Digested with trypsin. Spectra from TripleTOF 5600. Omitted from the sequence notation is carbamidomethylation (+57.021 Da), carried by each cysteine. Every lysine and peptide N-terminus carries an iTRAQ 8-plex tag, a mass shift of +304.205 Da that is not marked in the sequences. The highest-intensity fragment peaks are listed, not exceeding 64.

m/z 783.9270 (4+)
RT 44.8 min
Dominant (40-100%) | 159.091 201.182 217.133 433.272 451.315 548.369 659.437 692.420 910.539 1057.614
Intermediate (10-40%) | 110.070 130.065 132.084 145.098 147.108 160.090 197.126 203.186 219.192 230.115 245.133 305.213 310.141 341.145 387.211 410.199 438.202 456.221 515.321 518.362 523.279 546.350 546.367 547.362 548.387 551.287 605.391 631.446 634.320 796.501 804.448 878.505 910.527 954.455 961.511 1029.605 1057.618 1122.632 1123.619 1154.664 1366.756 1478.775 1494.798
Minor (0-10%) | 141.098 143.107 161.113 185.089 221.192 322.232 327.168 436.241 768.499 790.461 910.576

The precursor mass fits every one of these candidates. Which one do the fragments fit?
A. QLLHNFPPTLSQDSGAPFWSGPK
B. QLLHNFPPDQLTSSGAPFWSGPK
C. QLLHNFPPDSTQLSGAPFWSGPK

B (QLLHNFPPDQLTSSGAPFWSGPK). The matched b and y ions number 13 for A, 16 for B and 14 for C.

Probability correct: 99%
Labelled peaks:
110.070 imm(H)
159.091 imm(W)
305.213 whole tag
310.141 internal PPD
341.145 internal PDQ
433.272 b1
438.202 internal PPDQ
451.315 y1
456.221 internal NFPP
518.362 a2
546.350 b2
548.369 y2
551.287 internal PPDQL
605.391 y3
631.446 a3
659.437 b3
692.420 y4
768.499 a4
796.501 b4
804.448 b11²⁺
878.505 y5
910.539 b5
961.511 b15-H2O²⁺
1057.614 b6
1122.632 y7
1154.664 b7
1366.756 b9
1494.798 b10